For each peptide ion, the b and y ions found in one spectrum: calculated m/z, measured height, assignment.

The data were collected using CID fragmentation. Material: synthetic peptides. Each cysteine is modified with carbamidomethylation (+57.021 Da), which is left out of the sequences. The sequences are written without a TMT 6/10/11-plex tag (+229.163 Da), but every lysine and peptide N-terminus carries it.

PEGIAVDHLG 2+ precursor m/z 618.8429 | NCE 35
326.182;4.0% <y3>
441.209;3.0% <y4>
456.266;3.0% <b2>
513.287;2.0% <b3>
524.785;100.0% <b8²⁺>
540.278;2.0% <y5>
581.327;53.0% <b9²⁺>
611.315;1.0% <y6>
626.371;3.0% <b4>
697.408;9.0% <b5>
781.420;2.0% <y8>
796.477;15.0% <b6>
910.463;2.0% <y9>
911.504;47.0% <b7>
1048.562;4.0% <b8>

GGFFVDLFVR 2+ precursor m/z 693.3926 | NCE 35
274.187;2.0% <y2>
287.192;2.0% <b1>
344.213;2.0% <b2>
421.256;3.0% <y3>
448.255;2.0% <y7²⁺>
491.282;8.0% <b3>
521.790;1.0% <y8²⁺>
534.340;100.0% <y4>
550.300;1.0% <y9²⁺>
638.350;19.0% <b4>
649.367;17.0% <y5>
737.418;9.0% <b5>
748.435;5.0% <y6>
852.445;100.0% <b6>
895.504;5.0% <y7>
965.529;16.0% <b7>
1042.572;2.0% <y8>
1099.594;2.0% <y9>
1112.598;10.0% <b8>
1211.666;9.0% <b9>

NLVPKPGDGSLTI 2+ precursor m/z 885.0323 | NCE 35
344.213;11.0% <b1>
457.297;21.0% <b2>
556.366;31.0% <b3>
582.879;3.0% <b7²⁺>
640.392;100.0% <b8²⁺>
656.887;2.0% <y11²⁺>
668.903;2.0% <b9²⁺>
712.419;5.0% <b10²⁺>
713.429;3.0% <y12²⁺>
759.388;13.0% <y8>
768.961;8.0% <b11²⁺>
819.485;7.0% <b12²⁺>
1010.676;10.0% <b5>
1116.646;1.0% <y9>
1213.699;35.0% <y10>
1312.767;4.0% <y11>
1425.851;1.0% <y12>